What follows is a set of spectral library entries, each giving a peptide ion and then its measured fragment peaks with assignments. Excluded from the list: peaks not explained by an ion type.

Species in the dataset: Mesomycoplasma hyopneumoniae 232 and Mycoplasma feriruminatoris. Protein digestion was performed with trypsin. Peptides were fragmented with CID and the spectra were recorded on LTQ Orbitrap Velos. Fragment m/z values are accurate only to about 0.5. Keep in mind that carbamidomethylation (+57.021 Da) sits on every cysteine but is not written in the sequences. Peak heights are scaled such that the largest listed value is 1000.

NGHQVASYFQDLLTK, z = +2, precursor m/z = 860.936
309.2|62 b3
361.4|48 y3
420.2|95 b4-NH3
437.3|148 b4
474.4|115 y4
508.3|41 a5
519.3|71 b5-NH3
536.3|158 b5
537.3|55 b5 13C
589.4|88 y5
590.4|106 b6-NH3
607.3|147 b6
608.4|34 b6 13C
677.4|42 b7-NH3
694.4|56 b7
717.6|72 y6
718.6|38 y6 13C
775.7|1000 y13^2
864.6|36 y7
1004.6|72 b9
1005.6|34 b9 13C
1027.7|157 y8
1028.6|98 y8 13C
1114.7|399 y9
1115.7|209 y9 13C
1132.5|41 b10
1167.7|32 y10-H2O
1185.7|587 y10
1186.7|373 y10 13C
1247.7|69 b11
1248.6|60 b11 13C
1284.8|447 y11
1285.8|268 y11 13C
1360.8|48 b12
1395.8|111 y12-NH3
1397.0|69 y12-NH3 13C
1412.8|233 y12
1413.8|163 y12 13C
1473.8|53 b13
1474.9|36 b13 13C
P(correct): 0.99

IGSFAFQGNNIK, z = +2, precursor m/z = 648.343
374.2|42 y3
377.2|42 a4
387.2|42 b4-H2O
448.2|49 a5
458.2|109 b5-H2O
476.2|81 b5
488.3|73 y4
528.3|42 y5-NH3
545.3|628 y5
546.3|132 y5 13C
554.4|228 y10-H2O^2
563.4|86 y10^2
591.8|46 y11^2
595.3|42 a6
605.3|149 b6-H2O
606.4|37 b6-H2O 13C
655.3|54 y6-H2O
656.3|180 y6-NH3
657.3|39 y6-NH3 13C
673.3|396 y6
674.3|97 y6 13C
733.4|65 b7-H2O
751.4|80 b7
820.4|1000 y7
821.4|315 y7 13C
874.4|41 y8-NH3
891.4|543 y8
892.5|191 y8 13C
1038.5|112 y9
1039.6|48 y9 13C
1149.6|67 b11
1150.6|37 b11 13C
1182.6|68 y11
P(correct): 0.99

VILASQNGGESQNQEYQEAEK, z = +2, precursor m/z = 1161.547
347.2|150 y3
458.2|89 y4-H2O
476.4|114 y4
604.3|209 y5
767.4|415 y6
823.7|75 b9-NH3
896.5|338 y7
963.4|233 y17^2
969.6|88 b10
999.0|137 y18^2
1024.5|195 y8
1025.5|84 y8 13C
1046.4|71 y19-H2O^2
1055.6|274 y19^2
1266.7|219 y10
1298.8|82 b13
1336.7|124 y11-NH3
1353.6|1000 y11
1354.7|344 y11 13C
1426.6|211 b14
1427.7|88 b14 13C
1482.7|215 y12
1521.7|88 y13-H2O
1539.8|221 y13
1540.9|77 y13 13C
1555.8|208 b15
1556.8|113 b15 13C
1579.7|90 y14-NH3
1596.7|406 y14
1597.8|215 y14 13C
1710.7|384 y15
1711.9|109 y15 13C
1718.8|150 b16
1720.0|84 b16 13C
1926.0|161 y17
1927.0|169 y17 13C
1976.1|94 b18
P(correct): 0.99

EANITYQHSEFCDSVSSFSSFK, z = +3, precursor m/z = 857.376
468.3|53 y4
511.3|60 b5-H2O
615.3|63 y5
702.4|224 y6
703.4|86 y6 13C
789.5|1000 y7
790.5|339 y7 13C
882.6|165 b15-H2O^2
888.6|221 y8
889.5|82 y8 13C
891.7|178 b15^2
935.1|171 b16^2
939.6|55 b8-H2O
975.7|174 y9
976.6|130 y9 13C
1021.7|235 y17^2
1063.2|166 y18-H2O^2
1072.3|977 y18^2
1090.7|197 y10
1091.6|148 y10 13C
1095.6|87 b19^2
1128.9|102 y19^2
1173.6|70 b10
1174.5|46 b10 13C
1250.7|103 y11
1251.7|72 y11 13C
1302.6|107 b11-H2O
1303.7|67 b11-H2O 13C
1320.8|78 b11
P(correct): 0.99

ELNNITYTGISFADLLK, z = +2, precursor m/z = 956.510
453.3|75 b4-H2O
471.2|58 b4
488.3|59 y4
556.3|56 a5
559.4|58 y5
584.4|168 b5
667.5|53 b6-H2O
668.4|108 b6-NH3
685.4|74 b6
706.5|121 y6
793.4|549 y7
794.5|214 y7 13C
831.4|107 b7-NH3
832.4|59 b7-NH3 13C
848.4|80 b7
906.5|135 y8
907.6|98 y8 13C
921.6|56 a8
963.6|136 y9
964.7|65 y9 13C
1064.6|643 y10
1065.6|328 y10 13C
1101.6|79 b10-H2O
1102.7|91 b10-NH3
1119.7|80 b10
1120.6|52 b10 13C
1227.7|416 y11
1228.7|270 y11 13C
1310.8|71 y12-H2O
1328.8|1000 y12
1329.7|678 y12 13C
1441.8|87 y13
P(correct): 0.99